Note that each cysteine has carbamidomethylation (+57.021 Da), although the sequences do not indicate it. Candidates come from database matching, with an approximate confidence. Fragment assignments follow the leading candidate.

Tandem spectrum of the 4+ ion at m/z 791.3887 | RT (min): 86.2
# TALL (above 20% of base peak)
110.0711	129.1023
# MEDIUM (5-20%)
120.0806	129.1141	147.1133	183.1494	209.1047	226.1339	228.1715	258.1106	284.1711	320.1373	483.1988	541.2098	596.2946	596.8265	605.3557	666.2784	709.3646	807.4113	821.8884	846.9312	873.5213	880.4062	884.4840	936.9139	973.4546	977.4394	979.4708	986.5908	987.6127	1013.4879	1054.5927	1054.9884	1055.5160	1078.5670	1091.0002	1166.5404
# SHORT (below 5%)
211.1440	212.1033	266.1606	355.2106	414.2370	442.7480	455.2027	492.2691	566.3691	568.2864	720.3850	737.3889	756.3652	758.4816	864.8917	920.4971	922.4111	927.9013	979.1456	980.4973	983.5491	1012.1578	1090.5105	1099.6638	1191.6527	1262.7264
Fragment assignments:
110.0711 Imm-H
129.1023 y1-H2O
147.1133 y1
211.1440 b2-NH3
228.1715 b2
258.1106 int. ADA
266.1606 y2-H2O
284.1711 y2
355.2106 y3
414.2370 b4
442.7480 b9++
492.2691 y4
605.3557 y5
720.3850 y6
737.3889 y14++
807.4113 y7
884.4840 b9
920.4971 y8
927.9013 y17-H2O++
936.9139 y17++
977.4394 b19-H2O++
979.1456 y28+++
983.5491 b10
1012.1578 y29+++
1054.5927 b11
1054.9884 y19++
1078.5670 y10
1090.5105 y20++
1166.5404 y22-H2O++
1191.6527 b12
Putative IDs:
#1 KVADALTNAVAHVDDMPNALSALSDLHAHK and a calcium ion in place of two protons (+37.947 Da), position not fixed by the fragments | 0.90
Protein match: Hemoglobin subunit alpha (HBA1, P69905)

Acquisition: This sample is of Homo sapiens origin. Digested with trypsin. The method of fragmentation was HCD.